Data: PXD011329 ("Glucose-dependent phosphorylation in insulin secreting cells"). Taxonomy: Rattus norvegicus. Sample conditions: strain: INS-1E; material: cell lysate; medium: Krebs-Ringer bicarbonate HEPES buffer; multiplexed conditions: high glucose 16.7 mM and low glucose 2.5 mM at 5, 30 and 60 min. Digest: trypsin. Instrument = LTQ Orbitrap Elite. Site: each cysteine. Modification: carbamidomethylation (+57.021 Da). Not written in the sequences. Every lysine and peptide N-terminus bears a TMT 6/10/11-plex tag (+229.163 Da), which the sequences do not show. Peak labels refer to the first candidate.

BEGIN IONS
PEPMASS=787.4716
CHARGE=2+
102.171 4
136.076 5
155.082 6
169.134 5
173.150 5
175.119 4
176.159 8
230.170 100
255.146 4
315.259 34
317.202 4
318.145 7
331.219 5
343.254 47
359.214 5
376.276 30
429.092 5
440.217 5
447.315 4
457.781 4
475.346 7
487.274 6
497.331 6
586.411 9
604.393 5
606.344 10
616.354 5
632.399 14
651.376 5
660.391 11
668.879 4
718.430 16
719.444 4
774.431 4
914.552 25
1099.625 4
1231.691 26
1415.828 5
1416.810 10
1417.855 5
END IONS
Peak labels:
m/z 376.276: y_1 +K
m/z 475.346: y_2 +V
m/z 604.393: y_3 +E
m/z 718.430: y_4 +N
m/z 914.552: y_6 +PV
m/z 457.781: y_6²⁺
m/z 1231.691: y_9 +PGY
m/z 616.354: y_9²⁺
m/z 343.254: b_1 +L
m/z 497.331: b_3 +PG
m/z 660.391: b_4 +Y
m/z 315.259: a_1
m/z 632.399: a_4
m/z 155.082: int. PG
m/z 318.145: int. PGY
m/z 440.217: int. PVNE
m/z 136.076: imm Y
m/z 230.170: tag ion
Shortlist:
* LPGYPVNEVK | very strong
Modifications: only the fixed ones
Elemental formula: C68[13C]8H122N14[15N]2O19
Mass error: +0.3 ppm
Explained intensity: 75%
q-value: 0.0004
Source protein: Progranulin (Grn, P23785)
Protein positions: 271-280
Species: Rattus norvegicus
Precursor neutral mass: 1572.929 Da
Residues whose order the peaks leave open: P2-G3, P5-V6